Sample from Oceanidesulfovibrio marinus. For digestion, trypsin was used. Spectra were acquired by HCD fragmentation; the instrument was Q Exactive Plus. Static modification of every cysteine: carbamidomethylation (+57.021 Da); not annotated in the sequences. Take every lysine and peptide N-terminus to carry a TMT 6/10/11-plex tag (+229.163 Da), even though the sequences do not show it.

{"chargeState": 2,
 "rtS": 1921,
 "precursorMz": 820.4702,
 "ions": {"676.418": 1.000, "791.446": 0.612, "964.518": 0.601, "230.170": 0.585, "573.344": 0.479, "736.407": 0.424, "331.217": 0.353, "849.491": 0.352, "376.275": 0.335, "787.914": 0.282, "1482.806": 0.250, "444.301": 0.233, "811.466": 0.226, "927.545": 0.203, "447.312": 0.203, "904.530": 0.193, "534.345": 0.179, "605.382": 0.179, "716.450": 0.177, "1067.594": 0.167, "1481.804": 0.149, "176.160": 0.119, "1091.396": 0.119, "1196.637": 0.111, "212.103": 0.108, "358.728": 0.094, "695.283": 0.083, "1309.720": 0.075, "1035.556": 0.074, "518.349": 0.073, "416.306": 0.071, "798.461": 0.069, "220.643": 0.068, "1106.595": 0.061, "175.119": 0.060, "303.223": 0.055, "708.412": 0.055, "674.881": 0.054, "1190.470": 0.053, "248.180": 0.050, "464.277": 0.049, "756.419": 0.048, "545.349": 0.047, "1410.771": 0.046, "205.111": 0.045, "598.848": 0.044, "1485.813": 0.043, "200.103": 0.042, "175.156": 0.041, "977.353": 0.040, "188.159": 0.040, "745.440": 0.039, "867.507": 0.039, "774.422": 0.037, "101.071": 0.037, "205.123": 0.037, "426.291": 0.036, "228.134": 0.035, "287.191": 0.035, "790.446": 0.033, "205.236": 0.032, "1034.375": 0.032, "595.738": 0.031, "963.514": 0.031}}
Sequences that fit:
  TIEYIN(+0.98)AASAK, probability 99%
PTMs: deamidation on N6
Formula: C68[13C]8H124N14[15N]2O23
Mass error: +1.5 ppm
Bond coverage: 10 of 10
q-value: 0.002
From protein: Putative sulfate exporter family transporter (DQK91_12760, A0A6P1ZIS2)
Residues: 51-61
Taxon: Oceanidesulfovibrio marinus
Annotated peaks: 676.418 is y5 | 791.446 is y6 | 964.518 is b6 | 230.170 is cleaved tag | 573.344 is b3 | 736.407 is b4 | 331.217 is b1 | 849.491 is b5 | 376.275 is y1 | 444.301 is b2 | 811.466 is prec-H2O++ | 447.312 is y2 | 904.530 is y7 | 534.345 is y3 | 605.382 is y4 | 1067.594 is y8 | 1196.637 is y9 | 1309.720 is y10 | 1035.556 is b7 | 416.306 is a2 | 1106.595 is b8 | 303.223 is a1 | 708.412 is a4 | 545.349 is a3 | 774.422 is y6-NH3 | 426.291 is b2-H2O